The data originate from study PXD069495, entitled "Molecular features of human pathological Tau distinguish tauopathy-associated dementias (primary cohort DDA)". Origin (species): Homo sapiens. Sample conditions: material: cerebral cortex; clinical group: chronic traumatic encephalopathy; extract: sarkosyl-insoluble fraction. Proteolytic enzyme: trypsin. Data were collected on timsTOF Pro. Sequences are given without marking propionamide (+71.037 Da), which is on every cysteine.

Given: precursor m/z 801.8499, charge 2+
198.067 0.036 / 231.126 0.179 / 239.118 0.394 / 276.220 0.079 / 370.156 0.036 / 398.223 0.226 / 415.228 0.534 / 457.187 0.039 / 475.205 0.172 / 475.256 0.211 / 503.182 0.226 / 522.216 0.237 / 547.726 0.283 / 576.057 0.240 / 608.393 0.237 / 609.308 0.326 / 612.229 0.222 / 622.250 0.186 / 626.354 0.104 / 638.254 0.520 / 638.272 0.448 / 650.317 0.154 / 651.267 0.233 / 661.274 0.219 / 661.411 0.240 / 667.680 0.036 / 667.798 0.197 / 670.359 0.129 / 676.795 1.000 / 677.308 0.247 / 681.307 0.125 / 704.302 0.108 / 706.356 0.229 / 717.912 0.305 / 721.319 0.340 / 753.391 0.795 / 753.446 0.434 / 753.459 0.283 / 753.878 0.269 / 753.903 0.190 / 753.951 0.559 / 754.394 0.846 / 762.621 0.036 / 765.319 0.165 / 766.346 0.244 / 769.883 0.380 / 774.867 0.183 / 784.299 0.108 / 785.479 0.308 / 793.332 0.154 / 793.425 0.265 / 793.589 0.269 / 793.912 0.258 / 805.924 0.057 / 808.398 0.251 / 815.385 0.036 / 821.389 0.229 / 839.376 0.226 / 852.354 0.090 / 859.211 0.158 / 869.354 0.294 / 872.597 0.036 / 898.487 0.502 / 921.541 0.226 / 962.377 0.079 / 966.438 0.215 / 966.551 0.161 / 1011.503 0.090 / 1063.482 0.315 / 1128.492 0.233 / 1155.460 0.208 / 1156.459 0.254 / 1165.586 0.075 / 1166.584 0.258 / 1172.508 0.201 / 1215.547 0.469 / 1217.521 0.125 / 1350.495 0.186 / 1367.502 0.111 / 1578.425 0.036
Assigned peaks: {"676.795": "y12^2+", "638.254": "b5", "1215.547": "y11", "1156.459": "b10 isotope", "1128.492": "y10", "1155.460": "b10", "667.798": "y12-H2O^2+", "765.319": "y7", "793.332": "prec-NH3^2+", "852.354": "y8", "457.187": "b4-H2O", "370.156": "b3-H2O"}
ID: YSHSYLSDSDTEAK - 99%
PTMs: none; Share of listed intensity explained: 17%; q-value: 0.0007; From protein: Unconventional myosin-XVIIIa (MYO18A, Q92614); Location: 2035-2048; Neutral mass: 1601.685 Da; Order taken from the database: Y1-S2, D8-D10, T11-K14